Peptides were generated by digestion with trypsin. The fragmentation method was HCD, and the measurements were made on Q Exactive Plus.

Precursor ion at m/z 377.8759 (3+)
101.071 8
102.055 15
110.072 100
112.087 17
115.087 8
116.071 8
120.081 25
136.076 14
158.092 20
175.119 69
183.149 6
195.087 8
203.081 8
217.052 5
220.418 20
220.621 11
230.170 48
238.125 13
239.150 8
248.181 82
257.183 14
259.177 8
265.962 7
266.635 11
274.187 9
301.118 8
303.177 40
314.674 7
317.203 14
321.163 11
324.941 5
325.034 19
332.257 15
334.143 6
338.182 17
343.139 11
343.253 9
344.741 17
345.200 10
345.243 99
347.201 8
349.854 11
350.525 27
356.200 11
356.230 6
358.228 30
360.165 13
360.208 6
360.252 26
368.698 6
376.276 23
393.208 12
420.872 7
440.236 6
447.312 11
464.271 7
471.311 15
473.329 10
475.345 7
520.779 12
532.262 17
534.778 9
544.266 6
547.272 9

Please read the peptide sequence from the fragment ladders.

Precursor neutral mass is 1130.606 Da (m/z 377.8759, charge state 3+).

y ladder, starting at 19.018 for water plus a proton, read from the C-terminus:
y1 175.119: +156.101 = R
y2 338.182: +163.063 = Y
y4 532.262: +194.080 = possibly G + H (order not shown)
Remaining mass between the last y ion and MH+: 599.35 = a stretch of undetermined residues

b ions read from the N-terminal end; the starting point is a proton (1.007):
b1 358.228: +357.221 = Q with the terminal +229.16
b2 471.311: +113.083 = L/I

Across the two ladders, b 471.311 to the complement of y 532.262: 129.05 = E

The steps fix [TMT6plex]-QLE(194.080 Da)YR, where a mass stands for residues that they leave open. Mass does not tell L from I, so L stands for either.

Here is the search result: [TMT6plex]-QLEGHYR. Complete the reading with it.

194.080: GH, 194.080 by calculation
The whole peptide comes to 1130.604 Da, against 1130.606 measured.

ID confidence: 0.99
Labelled peaks: 101.071: immonium Q, 102.055: immonium E, 110.072: immonium H, 112.087: immonium R-NH3, 136.076: immonium Y, 158.092: y1-NH3, 175.119: y1, 230.170: tag ion, 238.125: y3^2+, 266.635: y4^2+, 338.182: y2, 358.228: b1, 471.311: b2, 532.262: y4